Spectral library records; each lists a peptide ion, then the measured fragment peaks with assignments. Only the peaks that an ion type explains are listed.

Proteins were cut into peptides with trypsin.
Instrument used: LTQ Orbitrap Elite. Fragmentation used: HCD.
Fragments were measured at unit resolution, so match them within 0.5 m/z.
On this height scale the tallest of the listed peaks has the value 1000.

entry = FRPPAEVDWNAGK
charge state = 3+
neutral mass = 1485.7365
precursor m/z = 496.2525
| Mass | Relative intensity | annotation |
| --- | --- | --- |
| 129.13 | 125 | y1-H2O |
| 159.07 | 132 | imm W |
| 187.10 | 102 | y2-NH3 |
| 204.13 | 131 | y2 |
| 275.15 | 167 | y3 |
| 285.28 | 132 | b5(2+) |
| 287.20 | 185 | b2-NH3 |
| 304.24 | 249 | b2 |
| 349.65 | 177 | b6(2+) |
| 389.25 | 297 | y4 |
| 395.30 | 133 | y7(2+) |
| 399.58 | 105 | b7(2+) |
| 401.25 | 214 | b3 |
| 490.50 | 107 | precursor-H2O(3+) |
| 569.34 | 473 | b5 |
| 570.35 | 140 | b5 iso1 |
| 575.38 | 382 | y5 |
| 576.38 | 112 | y5 iso1 |
| 670.36 | 136 | y12(2+) |
| 690.31 | 809 | y6 |
| 691.35 | 255 | y6 iso1 |
| 698.40 | 1000 | b6 |
| 699.44 | 348 | b6 iso1 |
| 789.44 | 233 | y7 |
| 790.49 | 132 | y7 iso1 |
| 918.48 | 98 | y8 |
How sure: 0.99

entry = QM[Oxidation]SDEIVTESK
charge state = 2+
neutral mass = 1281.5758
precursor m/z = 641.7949
| Mass | Relative intensity | annotation |
| --- | --- | --- |
| 234.16 | 161 | y2 |
| 259.03 | 94 | b2-NH3 |
| 276.11 | 42 | b2 |
| 460.17 | 36 | b4-H2O |
| 461.04 | 63 | b4-NH3 |
| 464.24 | 282 | y4 |
| 465.29 | 47 | y4 iso1 |
| 563.30 | 235 | y5 |
| 564.25 | 40 | y5 iso1 |
| 589.22 | 33 | b5-H2O |
| 590.11 | 92 | b5-NH3 |
| 633.03 | 1000 | precursor-H2O(2+) |
| 676.39 | 85 | y6 |
| 702.42 | 29 | b6-H2O |
| 703.31 | 56 | b6-NH3 |
| 801.29 | 40 | b7-H2O |
| 805.43 | 76 | y7 |
| 806.47 | 34 | y7 iso1 |
| 1007.59 | 138 | y9 |
| 1008.49 | 96 | y9 iso1 |
How sure: 0.99

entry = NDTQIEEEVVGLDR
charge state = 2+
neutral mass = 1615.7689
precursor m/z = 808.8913
| Mass | Relative intensity | annotation |
| --- | --- | --- |
| 175.13 | 116 | y1 |
| 202.12 | 84 | a2 |
| 212.17 | 97 | b2-H2O |
| 230.11 | 586 | b2 |
| 290.15 | 78 | y2 |
| 313.08 | 222 | b3-H2O |
| 331.20 | 172 | b3 |
| 441.17 | 189 | b4-H2O |
| 459.15 | 248 | b4 |
| 460.23 | 455 | y4 |
| 461.09 | 92 | y4 iso1 |
| 559.37 | 289 | y5 |
| 572.21 | 89 | b5 |
| 634.93 | 88 | y11-H2O(2+) |
| 658.42 | 182 | y6 |
| 787.46 | 262 | y7 |
| 788.50 | 53 | y7 iso1 |
| 800.09 | 55 | precursor-H2O(2+) |
| 916.51 | 419 | y8 |
| 917.51 | 97 | y8 iso1 |
| 1027.58 | 152 | y9-H2O |
| 1045.58 | 1000 | y9 |
| 1046.60 | 317 | y9 iso1 |
| 1158.67 | 673 | y10 |
| 1159.67 | 278 | y10 iso1 |
| 1286.71 | 223 | y11 |
| 1287.76 | 84 | y11 iso1 |
| 1387.83 | 107 | y12 |
| 1388.76 | 62 | y12 iso1 |
How sure: 0.99